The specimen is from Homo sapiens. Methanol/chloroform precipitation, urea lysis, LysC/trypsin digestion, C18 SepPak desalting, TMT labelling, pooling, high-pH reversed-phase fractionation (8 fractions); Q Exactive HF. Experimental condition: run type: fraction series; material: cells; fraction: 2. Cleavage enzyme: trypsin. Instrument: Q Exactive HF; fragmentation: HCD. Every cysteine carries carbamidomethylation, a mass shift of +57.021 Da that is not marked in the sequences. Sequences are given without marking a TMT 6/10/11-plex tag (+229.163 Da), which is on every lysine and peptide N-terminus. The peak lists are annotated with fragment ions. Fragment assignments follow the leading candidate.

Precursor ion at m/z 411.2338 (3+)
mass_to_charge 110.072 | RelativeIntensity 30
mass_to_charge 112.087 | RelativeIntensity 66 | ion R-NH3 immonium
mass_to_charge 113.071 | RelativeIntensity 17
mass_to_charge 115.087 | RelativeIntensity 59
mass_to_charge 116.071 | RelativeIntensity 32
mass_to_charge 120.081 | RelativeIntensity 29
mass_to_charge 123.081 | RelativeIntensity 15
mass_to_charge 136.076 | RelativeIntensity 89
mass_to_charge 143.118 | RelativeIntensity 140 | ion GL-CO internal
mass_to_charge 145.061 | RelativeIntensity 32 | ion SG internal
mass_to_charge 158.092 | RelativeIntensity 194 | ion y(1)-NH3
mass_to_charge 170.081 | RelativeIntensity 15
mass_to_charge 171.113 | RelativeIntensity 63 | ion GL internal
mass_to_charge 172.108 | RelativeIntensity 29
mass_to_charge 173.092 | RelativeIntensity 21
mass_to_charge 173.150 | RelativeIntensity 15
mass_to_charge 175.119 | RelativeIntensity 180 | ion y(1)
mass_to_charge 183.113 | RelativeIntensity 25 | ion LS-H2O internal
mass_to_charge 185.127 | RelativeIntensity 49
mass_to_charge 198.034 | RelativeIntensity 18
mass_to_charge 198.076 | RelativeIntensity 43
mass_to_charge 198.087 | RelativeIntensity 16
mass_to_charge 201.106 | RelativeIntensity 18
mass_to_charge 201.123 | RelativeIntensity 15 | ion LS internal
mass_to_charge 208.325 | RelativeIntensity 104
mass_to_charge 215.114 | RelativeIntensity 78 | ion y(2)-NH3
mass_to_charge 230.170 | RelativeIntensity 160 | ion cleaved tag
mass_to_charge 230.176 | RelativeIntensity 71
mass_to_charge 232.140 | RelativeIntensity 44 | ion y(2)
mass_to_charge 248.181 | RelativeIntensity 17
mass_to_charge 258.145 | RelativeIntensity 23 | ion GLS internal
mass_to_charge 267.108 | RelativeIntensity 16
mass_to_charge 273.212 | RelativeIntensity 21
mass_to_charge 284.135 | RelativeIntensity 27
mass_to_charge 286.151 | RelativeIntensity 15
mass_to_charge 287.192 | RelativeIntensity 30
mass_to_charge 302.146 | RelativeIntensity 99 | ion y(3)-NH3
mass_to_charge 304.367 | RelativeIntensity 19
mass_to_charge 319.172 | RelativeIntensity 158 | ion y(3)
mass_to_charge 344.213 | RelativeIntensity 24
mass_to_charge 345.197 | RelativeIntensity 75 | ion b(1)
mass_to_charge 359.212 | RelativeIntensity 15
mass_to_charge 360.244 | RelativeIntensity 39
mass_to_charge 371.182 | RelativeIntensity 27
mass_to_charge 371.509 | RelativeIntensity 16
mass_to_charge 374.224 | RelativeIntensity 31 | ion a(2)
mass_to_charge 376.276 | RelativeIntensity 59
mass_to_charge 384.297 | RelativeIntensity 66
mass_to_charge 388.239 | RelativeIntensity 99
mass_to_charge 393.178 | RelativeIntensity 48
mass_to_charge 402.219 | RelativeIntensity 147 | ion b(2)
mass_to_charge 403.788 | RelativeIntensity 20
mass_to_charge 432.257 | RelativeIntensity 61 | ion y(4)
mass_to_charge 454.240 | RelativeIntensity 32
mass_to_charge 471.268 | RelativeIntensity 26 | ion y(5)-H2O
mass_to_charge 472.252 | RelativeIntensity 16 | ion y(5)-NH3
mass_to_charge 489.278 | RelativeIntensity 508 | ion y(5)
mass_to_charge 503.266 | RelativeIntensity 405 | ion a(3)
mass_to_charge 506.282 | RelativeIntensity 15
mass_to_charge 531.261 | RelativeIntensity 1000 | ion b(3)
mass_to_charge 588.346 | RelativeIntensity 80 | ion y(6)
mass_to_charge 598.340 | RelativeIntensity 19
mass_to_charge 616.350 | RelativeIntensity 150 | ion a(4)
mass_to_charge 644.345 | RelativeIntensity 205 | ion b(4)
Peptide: DGEIVGLSGR
Conf.: very strong
Modified residues: only the fixed ones
Monoisotopic mass: 1230.6771 Da
Explained intensity: 75%
Backbone bonds with an ion: 9 of 9
Species: Homo sapiens
Measured neutral mass: 1230.680 Da
Stretches of unproven order: none